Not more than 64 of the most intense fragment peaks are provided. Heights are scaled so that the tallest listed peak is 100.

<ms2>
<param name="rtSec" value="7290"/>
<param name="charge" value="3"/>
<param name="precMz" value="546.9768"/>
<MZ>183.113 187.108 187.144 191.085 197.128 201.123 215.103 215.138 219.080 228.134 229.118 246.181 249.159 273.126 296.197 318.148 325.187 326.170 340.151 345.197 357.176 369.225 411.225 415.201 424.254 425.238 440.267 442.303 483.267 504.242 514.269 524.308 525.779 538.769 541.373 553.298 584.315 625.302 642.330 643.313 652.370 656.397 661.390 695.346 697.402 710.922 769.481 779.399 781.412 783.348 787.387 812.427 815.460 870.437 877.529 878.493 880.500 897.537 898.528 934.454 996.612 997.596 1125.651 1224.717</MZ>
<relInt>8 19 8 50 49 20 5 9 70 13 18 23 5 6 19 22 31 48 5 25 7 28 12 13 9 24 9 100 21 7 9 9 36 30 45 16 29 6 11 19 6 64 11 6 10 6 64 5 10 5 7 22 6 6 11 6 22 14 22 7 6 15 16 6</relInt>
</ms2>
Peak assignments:
187.108 int(DV-CO)
191.085 a2+
197.128 int(VP)
201.123 int(VQ[+0.9840]-CO)
215.103 int(DV)
219.080 b2+
228.134 int(VQ)
229.118 int(VQ[+0.9840])
246.181 y2+
296.197 int(VPV)
318.148 b3+
326.170 int(PVQ[+0.9840])
357.176 int(Q[+0.9840]VQ)
411.225 int(DVPV)
415.201 b4+
425.238 int(VPVQ[+0.9840])
440.267 y8-H2O++
442.303 y4+
514.269 b5+
541.373 y5+
553.298 int(PVQ[+0.9840]VQ)
625.302 b6-H2O+
643.313 b6+
656.397 y6+
661.390 y12++
710.922 y13++
769.481 y7+
870.437 b8+
897.537 y8+
996.612 y9+
1125.651 y10+
1224.717 y11+
Plausible peptides:
1. SMVPVQ[+0.9840]VQLDVPVVK	0.75
2. SMVPVQVQ[+0.9840]LDVPVVK	0.25
Source protein: Regulator of chromosome condensation (RCC1, P18754) | Neutral mass: 1637.909 Da

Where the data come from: This sample is of Homo sapiens origin. Protein cleavage by trypsin. The fragments were produced by HCD.